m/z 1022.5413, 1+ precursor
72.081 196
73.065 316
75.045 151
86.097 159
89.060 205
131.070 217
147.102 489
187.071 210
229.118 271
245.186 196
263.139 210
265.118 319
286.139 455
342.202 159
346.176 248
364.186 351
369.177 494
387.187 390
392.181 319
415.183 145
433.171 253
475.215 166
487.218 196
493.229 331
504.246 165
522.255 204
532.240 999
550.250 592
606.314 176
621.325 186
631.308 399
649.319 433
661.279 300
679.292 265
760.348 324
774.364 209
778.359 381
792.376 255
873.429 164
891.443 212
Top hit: GEVTYVELL
Confidence: confident
Elemental formula: C47H75N9O16 | Matched intensity: 70% | Bonds covered: 7 of 8 | Observed mass: 1021.534 Da | Residues whose order the peaks leave open: G1-E2
Fragment matches: {"b(5)-H2O": 532.240, "b(5)": 550.250, "b(4)-H2O": 369.177, "b(3)": 286.139, "b(6)": 649.319, "b(6)-H2O": 631.308, "b(4)": 387.187, "b(7)": 778.359, "VTY internal": 364.186, "EVTY internal": 493.229, "b(7)-H2O": 760.348, "YVE internal": 392.181, "TY internal": 265.118, "EV internal": 229.118, "VTY-H2O internal": 346.176, "b(8)": 891.443, "b(2)": 187.071, "YV internal": 263.139, "a(5)": 522.255, "V immonium": 72.081, "y(2)": 245.186, "a(6)": 621.325, "b(8)-H2O": 873.429, "VEL internal": 342.202, "L/I immonium": 86.097}

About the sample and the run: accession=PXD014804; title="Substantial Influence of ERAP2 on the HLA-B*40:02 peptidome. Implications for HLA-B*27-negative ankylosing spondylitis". Origin (species): Homo sapiens. The sample: strain: HMy2.C1R transfected with HLA-B*40:02; material: B lymphoblastoid cells; extract: HLA class I-bound peptides (W6/32 immunoaffinity, acid elution). Sample preparation did not include digestion with a protease. Measured on Q Exactive (HCD).